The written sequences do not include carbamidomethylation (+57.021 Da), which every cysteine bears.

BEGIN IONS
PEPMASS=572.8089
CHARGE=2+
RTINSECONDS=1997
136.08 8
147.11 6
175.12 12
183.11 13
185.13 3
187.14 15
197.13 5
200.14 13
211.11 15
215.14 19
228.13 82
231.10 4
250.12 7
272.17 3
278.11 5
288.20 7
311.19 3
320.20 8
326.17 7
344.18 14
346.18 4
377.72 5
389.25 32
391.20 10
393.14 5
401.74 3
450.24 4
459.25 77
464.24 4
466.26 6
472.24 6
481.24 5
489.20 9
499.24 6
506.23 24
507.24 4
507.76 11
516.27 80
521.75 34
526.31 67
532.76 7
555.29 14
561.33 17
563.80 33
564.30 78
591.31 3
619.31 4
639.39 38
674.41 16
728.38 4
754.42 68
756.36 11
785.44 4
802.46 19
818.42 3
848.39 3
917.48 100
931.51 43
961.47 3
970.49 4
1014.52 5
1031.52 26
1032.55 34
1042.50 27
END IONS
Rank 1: LNYDIHTLR
Confidence: 99%
PTMs: none | Monoisotopic mass: 1143.6037 Da | Error: -0.4 ppm | Matched intensity: 73% | Order taken from the database: none
Fragment assignments: y1 = 175.12, y2 = 288.20, y3 = 389.25, y4 = 526.31, y5 = 639.39, y5++ = 320.20, y6 = 754.42, y6++ = 377.72, y7 = 917.48, y7++ = 459.25, y8 = 1031.52, y8++ = 516.27, b2 = 228.13, b3 = 391.20, b4 = 506.23, b5 = 619.31, b6 = 756.36, b8 = 970.49, y5-H2O++ = 311.19, y7-H2O++ = 450.24, y8-NH3++ = 507.76, b2-NH3 = 211.11, b4-NH3 = 489.20, a2 = 200.14, a5 = 591.31, prec-H2O++ = 563.80, prec-NH3++ = 564.30, int(TL-CO) = 187.14, int(TL-H2O) = 197.13, int(TL) = 215.14, int(NY-CO) = 250.12, int(NY) = 278.11, int(NYD) = 393.14, immonium Y = 136.08

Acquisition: Recorded for this sample: run type: standard. How were the ions fragmented? By HCD. No biological sample was used; the peptides were synthesised.